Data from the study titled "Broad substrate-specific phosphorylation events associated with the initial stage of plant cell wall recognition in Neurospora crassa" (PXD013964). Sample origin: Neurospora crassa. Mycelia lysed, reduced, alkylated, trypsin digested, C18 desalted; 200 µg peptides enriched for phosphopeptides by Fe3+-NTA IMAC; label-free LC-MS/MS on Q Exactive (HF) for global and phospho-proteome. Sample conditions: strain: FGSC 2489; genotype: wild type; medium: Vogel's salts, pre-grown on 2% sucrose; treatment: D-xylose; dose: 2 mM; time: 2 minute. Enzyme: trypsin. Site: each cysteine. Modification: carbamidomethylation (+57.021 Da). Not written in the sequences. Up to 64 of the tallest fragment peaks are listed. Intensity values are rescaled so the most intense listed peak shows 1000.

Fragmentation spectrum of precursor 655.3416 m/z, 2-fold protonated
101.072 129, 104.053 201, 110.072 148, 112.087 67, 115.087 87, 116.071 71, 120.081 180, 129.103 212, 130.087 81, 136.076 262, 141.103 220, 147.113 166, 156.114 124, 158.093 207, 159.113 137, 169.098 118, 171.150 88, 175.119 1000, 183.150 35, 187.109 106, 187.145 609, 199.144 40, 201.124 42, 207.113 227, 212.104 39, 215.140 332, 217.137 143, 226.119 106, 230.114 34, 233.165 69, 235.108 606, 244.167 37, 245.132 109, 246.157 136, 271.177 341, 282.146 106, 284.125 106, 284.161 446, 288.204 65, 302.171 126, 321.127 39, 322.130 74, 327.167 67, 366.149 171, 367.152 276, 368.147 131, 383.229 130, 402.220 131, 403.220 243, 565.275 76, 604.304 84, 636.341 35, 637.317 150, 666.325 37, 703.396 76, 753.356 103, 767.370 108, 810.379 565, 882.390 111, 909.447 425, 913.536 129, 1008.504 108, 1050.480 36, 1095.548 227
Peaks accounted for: {"y1": 175.119, "a2": 187.145, "y8": 810.379, "b3-H2O": 284.161, "y9": 909.447, "b2": 215.140, "y11": 1095.548, "y1-NH3": 158.093, "immonium M": 104.053, "internal-SV-CO": 159.113, "y2": 246.157, "b4-H2O": 383.229, "b3": 302.171, "internal-SV-H2O": 169.098, "internal-SV": 187.109, "y7": 753.356, "internal-VV-CO": 171.150, "y5": 565.275, "immonium R-NH3": 112.087, "internal-LS": 201.124, "internal-VV": 199.144, "y6": 666.325}
Sequence: TLSVVGSTMTSAR (prob. 0.99)
Modifications: none
Elemental formula: C53H96N16O20S
Calculated mass: 1308.6708 Da
Bond coverage: 9 of 12
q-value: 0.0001
Protein match: pyridoxal kinase (NCU10351, A7UXB4)
Organism: Neurospora crassa